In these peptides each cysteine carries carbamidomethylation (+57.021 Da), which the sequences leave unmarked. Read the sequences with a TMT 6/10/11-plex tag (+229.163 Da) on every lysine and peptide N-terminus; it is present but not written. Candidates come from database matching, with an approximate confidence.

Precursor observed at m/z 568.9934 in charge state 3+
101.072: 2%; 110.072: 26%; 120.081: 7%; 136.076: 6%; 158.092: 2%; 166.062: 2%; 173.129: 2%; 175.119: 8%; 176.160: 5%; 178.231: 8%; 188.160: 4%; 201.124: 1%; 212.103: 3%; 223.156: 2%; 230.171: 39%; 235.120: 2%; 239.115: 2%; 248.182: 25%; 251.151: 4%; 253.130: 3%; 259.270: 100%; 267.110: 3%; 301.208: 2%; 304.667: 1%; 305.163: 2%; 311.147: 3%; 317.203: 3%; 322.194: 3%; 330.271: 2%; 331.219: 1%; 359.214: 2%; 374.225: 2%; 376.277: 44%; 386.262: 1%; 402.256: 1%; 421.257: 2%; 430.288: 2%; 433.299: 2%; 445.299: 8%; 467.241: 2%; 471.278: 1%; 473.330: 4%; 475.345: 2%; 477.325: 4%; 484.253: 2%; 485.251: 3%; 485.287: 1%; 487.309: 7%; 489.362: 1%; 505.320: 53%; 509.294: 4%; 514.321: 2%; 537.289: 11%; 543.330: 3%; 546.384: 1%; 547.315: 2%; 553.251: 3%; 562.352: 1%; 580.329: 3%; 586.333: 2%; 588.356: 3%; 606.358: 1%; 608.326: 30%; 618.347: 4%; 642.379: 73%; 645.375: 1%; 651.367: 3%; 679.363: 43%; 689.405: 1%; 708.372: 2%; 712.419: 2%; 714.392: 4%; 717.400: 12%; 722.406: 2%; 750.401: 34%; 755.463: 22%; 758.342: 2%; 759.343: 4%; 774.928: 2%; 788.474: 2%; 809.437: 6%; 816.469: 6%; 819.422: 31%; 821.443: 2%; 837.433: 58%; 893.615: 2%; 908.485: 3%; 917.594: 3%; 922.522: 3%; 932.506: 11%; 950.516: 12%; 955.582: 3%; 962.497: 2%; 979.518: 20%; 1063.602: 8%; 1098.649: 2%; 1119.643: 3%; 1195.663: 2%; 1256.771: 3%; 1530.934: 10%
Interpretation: SGYAAASILHEK - 99%
Elemental formula: C71[13C]8H127N17[15N]2O22
Precursor mass error: -1.7 ppm
Cleavages seen: 11 of 11
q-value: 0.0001
Measured neutral mass: 1703.958 Da
Order not fixed by the main ion series: none
Explained peaks: [(642.379, "y3"), (837.433, "b7"), (505.320, "y2"), (376.277, "y1"), (679.363, "b5"), (230.171, "cleaved tag"), (750.401, "b6"), (819.422, "b7-H2O"), (608.326, "b4"), (110.072, "imm H"), (755.463, "y4"), (950.516, "b8"), (932.506, "b8-H2O"), (537.289, "b3"), (1063.602, "b9"), (487.309, "y2-H2O"), (809.437, "a7"), (136.076, "imm Y"), (251.151, "internal-LH"), (509.294, "a3"), (580.329, "a4"), (267.110, "internal-HE"), (922.522, "a8"), (317.203, "b1"), (651.367, "a5"), (955.582, "y6"), (722.406, "a6"), (374.225, "b2"), (239.115, "internal-HE-CO"), (173.129, "internal-SI-CO"), (223.156, "internal-LH-CO"), (201.124, "internal-SI")]

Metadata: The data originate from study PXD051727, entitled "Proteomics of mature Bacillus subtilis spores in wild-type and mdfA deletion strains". The sample originates from Bacillus subtilis PY79. Conditions of this sample: strain: PY79; material: mature spores; extract: high pH reversed-phase peptide fraction; fraction: 4. The digest was prepared with trypsin. For these measurements the instrument was Orbitrap Fusion.